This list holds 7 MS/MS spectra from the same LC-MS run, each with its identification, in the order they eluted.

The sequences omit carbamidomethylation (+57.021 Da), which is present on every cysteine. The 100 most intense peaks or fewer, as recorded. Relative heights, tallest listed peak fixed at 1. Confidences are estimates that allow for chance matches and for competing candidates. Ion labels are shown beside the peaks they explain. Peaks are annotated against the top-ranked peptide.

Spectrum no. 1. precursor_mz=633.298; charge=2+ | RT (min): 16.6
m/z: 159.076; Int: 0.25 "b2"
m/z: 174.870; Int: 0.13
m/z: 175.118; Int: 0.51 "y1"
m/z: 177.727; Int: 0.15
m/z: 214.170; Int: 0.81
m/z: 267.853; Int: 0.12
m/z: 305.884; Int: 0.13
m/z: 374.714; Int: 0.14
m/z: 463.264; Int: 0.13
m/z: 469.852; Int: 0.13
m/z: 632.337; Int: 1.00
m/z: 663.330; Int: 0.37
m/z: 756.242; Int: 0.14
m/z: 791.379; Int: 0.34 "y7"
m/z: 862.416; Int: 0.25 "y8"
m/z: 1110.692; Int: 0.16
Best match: ASGSTAQANAMTR - very likely
Molecular formula: C48H84N18O20S
Intensity explained: 28%
Species: Mycobacterium tuberculosis
Order not shown by the fragments: A1-S2, G3-T5, Q7-T12

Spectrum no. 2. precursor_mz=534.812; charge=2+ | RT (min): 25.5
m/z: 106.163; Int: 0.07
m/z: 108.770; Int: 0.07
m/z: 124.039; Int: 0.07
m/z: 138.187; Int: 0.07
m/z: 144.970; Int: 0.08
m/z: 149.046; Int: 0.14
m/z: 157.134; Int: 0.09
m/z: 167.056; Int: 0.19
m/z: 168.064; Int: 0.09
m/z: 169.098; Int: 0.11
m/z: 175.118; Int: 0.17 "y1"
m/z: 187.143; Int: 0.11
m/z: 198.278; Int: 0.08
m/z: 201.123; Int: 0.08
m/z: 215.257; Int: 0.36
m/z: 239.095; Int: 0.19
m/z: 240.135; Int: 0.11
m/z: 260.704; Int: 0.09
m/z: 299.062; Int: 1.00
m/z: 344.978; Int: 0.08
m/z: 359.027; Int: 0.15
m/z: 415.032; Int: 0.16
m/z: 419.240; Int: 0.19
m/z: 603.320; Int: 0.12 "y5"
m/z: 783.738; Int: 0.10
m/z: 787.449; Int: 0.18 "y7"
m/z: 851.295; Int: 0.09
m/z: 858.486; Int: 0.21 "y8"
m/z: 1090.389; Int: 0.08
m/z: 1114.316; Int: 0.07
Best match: LPAALTQAQR - very likely
Molecular formula: C46H81N15O14
Intensity explained: 15%
Order not shown by the fragments: L1-P2, A4-L5, T6-Q9

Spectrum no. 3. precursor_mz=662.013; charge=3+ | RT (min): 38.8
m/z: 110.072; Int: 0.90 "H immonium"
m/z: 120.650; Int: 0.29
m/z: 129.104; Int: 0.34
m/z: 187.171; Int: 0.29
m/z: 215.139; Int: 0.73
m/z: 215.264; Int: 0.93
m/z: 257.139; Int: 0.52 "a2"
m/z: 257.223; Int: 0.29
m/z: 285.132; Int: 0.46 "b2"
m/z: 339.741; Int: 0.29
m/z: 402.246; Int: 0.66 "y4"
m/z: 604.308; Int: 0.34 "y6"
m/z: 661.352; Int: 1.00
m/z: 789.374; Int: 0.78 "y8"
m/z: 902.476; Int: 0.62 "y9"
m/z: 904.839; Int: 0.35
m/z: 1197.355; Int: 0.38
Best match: HFADKQELLINASDAVGR - very likely
Molecular formula: C86H138N26O28
Intensity explained: 47%
Species: Mycobacterium tuberculosis
Order not shown by the fragments: H1-F2, A3-L9, N11-A12, S13-D14, A15-R18

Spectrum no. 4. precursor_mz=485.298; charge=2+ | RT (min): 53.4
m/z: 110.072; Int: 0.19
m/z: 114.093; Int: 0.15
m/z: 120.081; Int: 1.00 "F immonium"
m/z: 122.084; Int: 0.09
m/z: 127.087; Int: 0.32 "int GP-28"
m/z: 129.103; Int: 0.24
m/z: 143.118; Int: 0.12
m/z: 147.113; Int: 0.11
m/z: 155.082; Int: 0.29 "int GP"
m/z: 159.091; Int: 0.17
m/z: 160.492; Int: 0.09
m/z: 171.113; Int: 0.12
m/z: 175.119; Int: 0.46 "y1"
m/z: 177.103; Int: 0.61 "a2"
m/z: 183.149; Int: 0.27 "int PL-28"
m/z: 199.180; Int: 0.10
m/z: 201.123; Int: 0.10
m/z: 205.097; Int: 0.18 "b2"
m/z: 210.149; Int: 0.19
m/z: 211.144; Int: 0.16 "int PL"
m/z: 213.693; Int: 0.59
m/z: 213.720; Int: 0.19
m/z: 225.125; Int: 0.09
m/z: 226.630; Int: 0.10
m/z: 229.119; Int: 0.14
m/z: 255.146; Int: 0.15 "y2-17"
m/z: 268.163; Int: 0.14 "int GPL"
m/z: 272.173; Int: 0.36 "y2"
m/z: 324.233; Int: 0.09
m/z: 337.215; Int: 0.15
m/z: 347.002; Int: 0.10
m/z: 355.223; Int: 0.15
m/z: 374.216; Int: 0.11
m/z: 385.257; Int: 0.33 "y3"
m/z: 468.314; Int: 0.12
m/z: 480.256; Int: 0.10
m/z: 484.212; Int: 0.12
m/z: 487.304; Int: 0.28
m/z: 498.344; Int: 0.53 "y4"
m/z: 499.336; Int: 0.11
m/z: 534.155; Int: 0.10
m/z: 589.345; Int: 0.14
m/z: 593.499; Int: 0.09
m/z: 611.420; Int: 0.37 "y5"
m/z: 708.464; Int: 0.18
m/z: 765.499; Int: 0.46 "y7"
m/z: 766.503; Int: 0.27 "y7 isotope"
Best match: GFGPLLLPR - near certain
Molecular formula: C47H76N12O10
Intensity explained: 56%
Species: Mycobacterium tuberculosis
Order not shown by the fragments: G1-F2, G3-P4

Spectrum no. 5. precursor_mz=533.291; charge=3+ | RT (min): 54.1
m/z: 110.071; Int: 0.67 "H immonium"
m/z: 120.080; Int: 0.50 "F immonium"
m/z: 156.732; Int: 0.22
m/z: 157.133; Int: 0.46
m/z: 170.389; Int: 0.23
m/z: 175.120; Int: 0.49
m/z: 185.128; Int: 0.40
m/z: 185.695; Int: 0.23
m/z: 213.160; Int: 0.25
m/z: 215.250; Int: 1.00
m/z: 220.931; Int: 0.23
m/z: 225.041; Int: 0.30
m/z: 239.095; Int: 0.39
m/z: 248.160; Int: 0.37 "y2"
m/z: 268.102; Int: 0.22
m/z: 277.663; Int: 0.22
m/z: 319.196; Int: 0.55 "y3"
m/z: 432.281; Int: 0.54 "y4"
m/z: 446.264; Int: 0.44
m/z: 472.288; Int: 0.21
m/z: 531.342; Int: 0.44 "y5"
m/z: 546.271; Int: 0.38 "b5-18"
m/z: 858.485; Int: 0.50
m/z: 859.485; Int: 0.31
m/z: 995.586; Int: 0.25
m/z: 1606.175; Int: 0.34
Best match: EPHLSFQDIVIATK - very likely
Molecular formula: C73H116N18O22
Intensity explained: 34%
Species: Mycobacterium tuberculosis
Order not shown by the fragments: E1-I9, T13-K14

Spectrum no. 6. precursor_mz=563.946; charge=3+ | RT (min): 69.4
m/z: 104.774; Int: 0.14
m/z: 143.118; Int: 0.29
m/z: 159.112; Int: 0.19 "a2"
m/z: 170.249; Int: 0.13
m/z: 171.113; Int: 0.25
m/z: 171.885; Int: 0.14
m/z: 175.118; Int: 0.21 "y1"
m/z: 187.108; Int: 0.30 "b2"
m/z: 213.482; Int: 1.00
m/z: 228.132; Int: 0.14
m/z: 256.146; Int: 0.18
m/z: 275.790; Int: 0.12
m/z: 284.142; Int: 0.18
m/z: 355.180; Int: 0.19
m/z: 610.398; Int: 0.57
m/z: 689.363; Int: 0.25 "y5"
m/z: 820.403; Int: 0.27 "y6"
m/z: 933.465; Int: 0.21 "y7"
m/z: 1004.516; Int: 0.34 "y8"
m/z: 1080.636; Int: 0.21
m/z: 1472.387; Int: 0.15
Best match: VSESPWALMHFMVR - very likely
Molecular formula: C77H116N20O19S2
Intensity explained: 33%
Species: Mycobacterium tuberculosis
Order not shown by the fragments: V1-S2, E3-W6, H10-V13

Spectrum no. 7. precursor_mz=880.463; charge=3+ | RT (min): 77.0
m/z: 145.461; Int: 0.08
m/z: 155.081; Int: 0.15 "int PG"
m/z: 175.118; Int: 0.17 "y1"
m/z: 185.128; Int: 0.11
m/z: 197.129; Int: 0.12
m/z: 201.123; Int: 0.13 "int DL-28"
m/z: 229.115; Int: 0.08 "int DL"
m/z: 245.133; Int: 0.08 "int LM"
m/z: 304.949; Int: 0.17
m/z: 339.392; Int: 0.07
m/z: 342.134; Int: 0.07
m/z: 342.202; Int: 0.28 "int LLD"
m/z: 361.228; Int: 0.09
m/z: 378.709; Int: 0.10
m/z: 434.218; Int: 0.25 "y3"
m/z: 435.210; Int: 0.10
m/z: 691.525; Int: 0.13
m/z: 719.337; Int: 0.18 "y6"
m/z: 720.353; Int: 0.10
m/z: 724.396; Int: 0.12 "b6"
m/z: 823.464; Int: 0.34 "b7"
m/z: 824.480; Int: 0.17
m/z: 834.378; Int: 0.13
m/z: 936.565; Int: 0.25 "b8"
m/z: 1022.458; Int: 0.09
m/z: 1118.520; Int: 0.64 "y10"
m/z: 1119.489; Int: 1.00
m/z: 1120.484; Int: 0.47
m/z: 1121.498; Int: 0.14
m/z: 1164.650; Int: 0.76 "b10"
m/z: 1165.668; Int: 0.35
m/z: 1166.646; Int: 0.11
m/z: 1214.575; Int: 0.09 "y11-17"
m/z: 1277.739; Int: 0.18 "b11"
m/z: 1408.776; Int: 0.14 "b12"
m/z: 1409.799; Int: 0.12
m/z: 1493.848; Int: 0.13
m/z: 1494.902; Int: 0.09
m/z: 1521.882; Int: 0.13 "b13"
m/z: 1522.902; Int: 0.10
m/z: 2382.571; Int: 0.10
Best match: ELRPDLVLLDLMLPGMNGIDVCR - very likely
Molecular formula: C114H195N31O34S3
Intensity explained: 49%
Species: Mycobacterium tuberculosis
Order not shown by the fragments: E1-L6, L9-D10, P14-N17, G18-D20, V21-C22

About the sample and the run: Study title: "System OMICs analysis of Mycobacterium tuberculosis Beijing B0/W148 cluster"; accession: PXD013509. Sample from Mycobacterium tuberculosis. Proteogenomic and multi-omics characterisation of Mycobacterium tuberculosis strain RUS_B0, a representative of the Beijing B0/W148 cluster, compared with reference strain H37Rv. Label-free proteomics of cultured cells was combined with genome and RNA-seq data to find expression differences, correct gene start sites and identify new genes; the H37Rv proteome came from a separate dataset. Experimental condition: material: cells; medium: Middlebrook 7H9 with OADC; extract: whole-cell lysate, in-gel trypsin digest. Proteolysis was carried out with trypsin. The peptides were measured on Q Exactive.